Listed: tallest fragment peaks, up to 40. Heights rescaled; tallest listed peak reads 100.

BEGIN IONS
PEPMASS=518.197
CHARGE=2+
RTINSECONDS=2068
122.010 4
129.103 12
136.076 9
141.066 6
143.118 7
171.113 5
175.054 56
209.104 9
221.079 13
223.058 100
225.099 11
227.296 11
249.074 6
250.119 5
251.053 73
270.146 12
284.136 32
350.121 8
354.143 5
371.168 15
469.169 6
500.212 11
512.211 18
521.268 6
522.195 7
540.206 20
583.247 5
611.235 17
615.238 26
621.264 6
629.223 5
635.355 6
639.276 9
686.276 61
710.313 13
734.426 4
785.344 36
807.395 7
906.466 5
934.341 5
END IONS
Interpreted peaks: y3 +HAG 284.136 | y4 +S 371.168 | y5 +E 500.212 | y6 +D 615.238 | y7 +A 686.276 | y8 +V 785.344 | y9 +C[Methylthio] 934.341 | b2 +TC[Methylthio] 251.053 | b3 +V 350.121 | a2 223.058 | internal VA-CO 143.118 | internal VA 171.113 | internal HA 209.104 | internal C[Methylthio]V-CO 221.079 | internal SH 225.099 | internal C[Methylthio]V 249.074 | internal ESH 354.143 | internal DESH 469.169
Best candidate: TC[Methylthio]VADESHAG
Probability correct: 99%
Formula: C39H62N12O17S2; Monoisotopic mass: 1034.3797 Da; Matched intensity: 64%; Backbone bonds with an ion: 7 of 9; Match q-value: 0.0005; Protein match: Albumin (ALB, P02769); Position in protein: 76-85; Taxon: Bos taurus; Neutral mass: 1034.379 Da; Termini: one end was not made by the enzyme

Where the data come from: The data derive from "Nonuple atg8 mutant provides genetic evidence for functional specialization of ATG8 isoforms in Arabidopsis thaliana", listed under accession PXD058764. Sample from Arabidopsis thaliana. Recorded for this sample: strain: Col-0; material: seedlings, 7-day-old; extract: streptavidin pull-down of biotinylated proteins, on-bead trypsin digest. The protease used was trypsin. Acquisition: HCD on Orbitrap Exploris 480.